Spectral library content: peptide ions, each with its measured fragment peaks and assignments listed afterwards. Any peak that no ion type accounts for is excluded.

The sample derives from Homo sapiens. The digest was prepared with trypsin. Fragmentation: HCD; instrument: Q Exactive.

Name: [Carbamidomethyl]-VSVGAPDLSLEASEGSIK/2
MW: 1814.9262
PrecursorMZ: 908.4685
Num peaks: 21
129.102 999 a1
141.102 54 AP-CO internal
147.112 176 y1
157.096 65 b1
169.097 161 AP internal
173.128 61 LS-CO internal
201.123 92 LS internal
216.134 187 a2
226.118 629 b2-H2O
228.133 65 VGA internal
244.128 313 b2
315.167 53 SVGA internal
325.186 213 b3-H2O
343.196 50 b3
400.220 287 b4
620.322 93 y6
691.362 88 y7
820.403 91 y8
1020.506 82 y10
1345.686 420 y13
1473.722 89 y15
Confidence: probable, 90%